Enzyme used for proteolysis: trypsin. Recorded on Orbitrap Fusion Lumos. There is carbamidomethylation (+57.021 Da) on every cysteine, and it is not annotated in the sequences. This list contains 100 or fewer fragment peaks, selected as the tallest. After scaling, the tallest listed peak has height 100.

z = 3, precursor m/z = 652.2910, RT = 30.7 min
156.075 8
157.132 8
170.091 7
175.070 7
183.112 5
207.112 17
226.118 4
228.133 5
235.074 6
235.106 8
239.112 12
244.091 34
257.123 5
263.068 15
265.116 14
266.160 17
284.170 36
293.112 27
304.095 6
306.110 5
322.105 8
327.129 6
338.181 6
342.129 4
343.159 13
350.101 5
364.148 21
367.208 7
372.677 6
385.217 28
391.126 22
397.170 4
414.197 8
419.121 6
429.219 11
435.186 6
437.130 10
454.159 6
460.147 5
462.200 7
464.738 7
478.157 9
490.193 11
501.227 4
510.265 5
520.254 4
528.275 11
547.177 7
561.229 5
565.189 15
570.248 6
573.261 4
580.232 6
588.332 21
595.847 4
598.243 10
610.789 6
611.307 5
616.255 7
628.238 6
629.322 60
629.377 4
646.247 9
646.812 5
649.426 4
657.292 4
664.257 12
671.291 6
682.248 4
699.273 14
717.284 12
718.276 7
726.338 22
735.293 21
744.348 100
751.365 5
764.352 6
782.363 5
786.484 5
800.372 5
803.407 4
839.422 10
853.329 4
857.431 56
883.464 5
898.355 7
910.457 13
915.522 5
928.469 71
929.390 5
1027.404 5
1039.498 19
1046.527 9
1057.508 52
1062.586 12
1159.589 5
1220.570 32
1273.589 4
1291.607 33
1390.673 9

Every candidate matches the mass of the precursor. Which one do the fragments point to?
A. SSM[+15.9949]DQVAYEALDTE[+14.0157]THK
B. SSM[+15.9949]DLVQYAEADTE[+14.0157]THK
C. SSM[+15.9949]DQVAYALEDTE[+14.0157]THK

A fits best. b and y ions matched: 23 for A, 9 for B and 18 for C.

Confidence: 0.90
What each peak is: 175.07 = b2, 207.11 = int(AY-CO), 228.13 = int(QV), 235.07 = int(SM[+15.9949]), 235.11 = int(AY), 239.11 = int(TH), 244.09 = int(DQ), 263.07 = int(M[+15.9949]D), 265.12 = int(YE-CO), 266.16 = y2-H2O, 284.17 = y2, 293.11 = int(YE), 304.10 = b3-H2O, 322.11 = b3, 343.16 = int(DQV), 350.10 = int(SM[+15.9949]D), 364.15 = int(AYE), 367.21 = y3-H2O, 372.68 = y6++, 385.22 = y3, 391.13 = int(M[+15.9949]DQ), 414.20 = int(DQVA), 419.12 = b4-H2O, 429.22 = y7++, 435.19 = int(AYEA), 437.13 = b4, 464.74 = y8++, 478.16 = int(SM[+15.9949]DQ), 490.19 = int(M[+15.9949]DQV), 510.27 = y4-H2O, 520.25 = y9-H2O++, 528.28 = y4, 547.18 = b5-H2O, 565.19 = b5, 610.79 = y10++, 611.31 = y5-H2O, 629.32 = y5, 646.25 = b6-H2O, 664.26 = b6, 671.29 = b7-CH4SO, 717.28 = b7-H2O, 726.34 = y6-H2O, 735.29 = b7, 744.35 = y6, 751.37 = y13-NH3++, 839.42 = y7-H2O, 857.43 = y7, 898.36 = b8, 910.46 = y8-H2O, 928.47 = y8, 1027.40 = b9, 1039.50 = y9-H2O, 1057.51 = y9, 1220.57 = y10, 1273.59 = y11-H2O, 1291.61 = y11, 1390.67 = y12